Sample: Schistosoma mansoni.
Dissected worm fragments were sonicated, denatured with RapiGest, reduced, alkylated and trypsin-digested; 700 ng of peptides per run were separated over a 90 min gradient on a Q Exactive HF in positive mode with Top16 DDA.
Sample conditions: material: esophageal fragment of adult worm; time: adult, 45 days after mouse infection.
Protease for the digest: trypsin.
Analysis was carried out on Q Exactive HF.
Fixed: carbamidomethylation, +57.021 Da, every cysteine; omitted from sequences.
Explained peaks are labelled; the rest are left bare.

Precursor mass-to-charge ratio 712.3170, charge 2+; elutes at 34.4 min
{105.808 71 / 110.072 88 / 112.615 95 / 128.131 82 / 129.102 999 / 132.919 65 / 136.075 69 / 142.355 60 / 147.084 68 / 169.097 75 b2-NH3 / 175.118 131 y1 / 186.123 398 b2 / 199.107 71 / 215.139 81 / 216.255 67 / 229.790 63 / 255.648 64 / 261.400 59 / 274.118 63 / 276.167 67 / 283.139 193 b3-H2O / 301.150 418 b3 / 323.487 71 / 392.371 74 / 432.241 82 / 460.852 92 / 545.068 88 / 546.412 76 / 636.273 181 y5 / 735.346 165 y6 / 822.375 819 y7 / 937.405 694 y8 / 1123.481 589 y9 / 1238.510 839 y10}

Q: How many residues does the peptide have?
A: 12 residues in total.

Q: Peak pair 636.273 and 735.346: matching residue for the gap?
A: A residue mass of 99.068, that of valine (V), matches the observed gap of 99.073.

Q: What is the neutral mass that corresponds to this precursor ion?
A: Take the m/z, subtract 1.00728, multiply what remains by 2, and you get 1422.619 Da.

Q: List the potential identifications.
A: {"GKDWDSVNEMSR": "high"}

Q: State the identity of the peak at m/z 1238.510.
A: m/z 1238.510, ion y10, the last 10 residues (DWDSVNEMSR), charge 1+.

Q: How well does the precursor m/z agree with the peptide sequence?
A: With a calculated m/z of 712.3172, the error comes to -0.2 ppm.

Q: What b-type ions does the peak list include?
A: b2 and b3.

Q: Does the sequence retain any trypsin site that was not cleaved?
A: Yes, 1; the enzyme did not cut after K2.